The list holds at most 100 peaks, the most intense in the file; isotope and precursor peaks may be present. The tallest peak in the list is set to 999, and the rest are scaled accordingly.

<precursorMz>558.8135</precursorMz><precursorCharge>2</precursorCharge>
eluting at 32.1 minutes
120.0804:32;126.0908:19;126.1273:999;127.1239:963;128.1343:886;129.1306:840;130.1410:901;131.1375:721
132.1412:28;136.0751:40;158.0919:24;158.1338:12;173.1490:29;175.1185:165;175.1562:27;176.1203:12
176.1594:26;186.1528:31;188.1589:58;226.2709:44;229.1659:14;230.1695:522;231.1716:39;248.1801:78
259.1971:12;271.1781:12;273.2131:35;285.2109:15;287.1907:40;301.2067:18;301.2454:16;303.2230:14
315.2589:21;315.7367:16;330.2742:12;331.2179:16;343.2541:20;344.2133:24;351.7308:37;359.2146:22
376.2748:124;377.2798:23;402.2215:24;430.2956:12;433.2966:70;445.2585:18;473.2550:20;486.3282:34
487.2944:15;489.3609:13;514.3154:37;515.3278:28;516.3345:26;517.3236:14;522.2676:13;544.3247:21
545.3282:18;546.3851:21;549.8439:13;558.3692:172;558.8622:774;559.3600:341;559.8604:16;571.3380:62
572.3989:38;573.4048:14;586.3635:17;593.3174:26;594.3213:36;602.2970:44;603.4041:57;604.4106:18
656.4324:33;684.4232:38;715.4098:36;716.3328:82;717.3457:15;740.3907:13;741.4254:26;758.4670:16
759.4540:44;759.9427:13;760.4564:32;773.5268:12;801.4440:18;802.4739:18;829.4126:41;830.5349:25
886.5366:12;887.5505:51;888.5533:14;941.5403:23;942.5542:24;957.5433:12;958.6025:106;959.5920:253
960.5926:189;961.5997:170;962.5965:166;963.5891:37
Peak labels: 175.1185 y1, 515.3278 y4, 715.4098 y6, 287.1907 b1, 402.2215 b2, 473.2550 b3, 602.2970 b4, 716.3328 b5, 158.0919 y1-NH3, 271.1781 y2-NH3, 259.1971 a1, 445.2585 a3, 230.1695 tag ion, 126.1273 tag reporter, 127.1239 tag reporter, 128.1343 tag reporter, 129.1306 tag reporter, 130.1410 tag reporter, 131.1375 tag reporter, 132.1412 tag reporter 13C, 176.1203 y1 13C, 231.1716 tag ion 13C
Top hit: (tmt)-GDAENLLR
Assignment confidence: near certain, 99%
Competing matches: -
PTMs: a TMT 6/10/11-plex tag on the N-terminus; Molecular formula: C44[13C]4H82N13[15N]O16; Explained intensity: 61%; Protein's organism: Homo sapiens; Residues whose order the peaks leave open: none

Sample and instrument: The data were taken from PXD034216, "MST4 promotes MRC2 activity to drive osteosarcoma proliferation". organism=Homo sapiens. Cell pellets lysed in SDT buffer, FASP trypsin digestion, TMT 6-plex labelling, high-pH reverse-phase fractionation, nanoLC C18 separation, Orbitrap data-dependent top10 HCD acquisition in positive mode. Experimental condition: strain: SaOS-2; material: osteosarcoma cells; tmt mix: MST4 overexpression and empty vector control, three replicates each. The peptides result from digestion with trypsin. Spectra from Orbitrap Fusion, fragmentation method HCD.